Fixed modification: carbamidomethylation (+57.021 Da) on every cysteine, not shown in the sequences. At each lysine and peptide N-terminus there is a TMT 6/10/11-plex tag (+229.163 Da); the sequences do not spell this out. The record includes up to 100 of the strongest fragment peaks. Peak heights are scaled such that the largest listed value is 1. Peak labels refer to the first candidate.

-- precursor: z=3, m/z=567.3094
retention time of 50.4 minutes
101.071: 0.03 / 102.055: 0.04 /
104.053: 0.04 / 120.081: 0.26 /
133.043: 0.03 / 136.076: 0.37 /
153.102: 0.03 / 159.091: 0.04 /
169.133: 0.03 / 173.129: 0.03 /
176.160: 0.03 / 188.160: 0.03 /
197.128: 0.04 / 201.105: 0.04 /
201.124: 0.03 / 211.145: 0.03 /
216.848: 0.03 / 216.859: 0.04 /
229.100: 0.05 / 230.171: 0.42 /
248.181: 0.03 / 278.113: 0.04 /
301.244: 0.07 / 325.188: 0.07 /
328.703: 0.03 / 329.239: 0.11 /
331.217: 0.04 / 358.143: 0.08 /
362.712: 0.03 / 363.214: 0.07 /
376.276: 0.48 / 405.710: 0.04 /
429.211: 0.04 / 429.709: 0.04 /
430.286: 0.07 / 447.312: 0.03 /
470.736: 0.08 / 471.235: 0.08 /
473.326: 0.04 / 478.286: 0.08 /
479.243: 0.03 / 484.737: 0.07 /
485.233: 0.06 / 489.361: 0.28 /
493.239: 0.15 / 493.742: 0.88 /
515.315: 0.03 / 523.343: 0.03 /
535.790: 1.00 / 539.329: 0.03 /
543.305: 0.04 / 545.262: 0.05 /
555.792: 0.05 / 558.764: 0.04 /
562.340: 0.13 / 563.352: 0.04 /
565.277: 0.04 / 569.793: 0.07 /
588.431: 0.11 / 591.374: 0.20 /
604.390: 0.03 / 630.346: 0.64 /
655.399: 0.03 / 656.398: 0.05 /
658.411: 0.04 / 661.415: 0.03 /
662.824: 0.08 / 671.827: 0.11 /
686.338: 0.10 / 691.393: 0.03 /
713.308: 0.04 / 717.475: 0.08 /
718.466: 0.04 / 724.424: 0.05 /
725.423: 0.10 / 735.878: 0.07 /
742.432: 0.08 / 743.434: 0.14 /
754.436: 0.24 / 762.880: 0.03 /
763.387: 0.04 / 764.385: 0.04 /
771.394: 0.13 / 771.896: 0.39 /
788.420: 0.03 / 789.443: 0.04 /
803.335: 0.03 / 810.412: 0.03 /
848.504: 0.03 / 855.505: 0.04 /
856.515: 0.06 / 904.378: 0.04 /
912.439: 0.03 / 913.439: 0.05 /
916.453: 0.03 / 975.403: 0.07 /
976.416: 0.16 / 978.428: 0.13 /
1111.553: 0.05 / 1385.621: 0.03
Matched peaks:
376.276  y1
562.340  y3
810.412  y5
405.710  y5++
479.243  y6++
535.790  y7++
686.338  y9++
329.239  b1
515.315  b2
630.346  b3
743.434  b4
470.736  y6-NH3++
725.423  b4-H2O
301.244  a1
120.081  Imm-F
159.091  Imm-W
230.171  tag ion
471.235  y6-NH3++ 13C
Interpretation: VWDLFPEADK with a sodium ion in place of a proton (+21.982 Da); the site is not settled
P(correct): 90%
Precursor neutral mass: 1698.906 Da

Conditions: Taxonomy: Rattus norvegicus. Proteins were subjected to digestion with trypsin. Acquisition details: instrument Q Exactive HF, fragmentation HCD.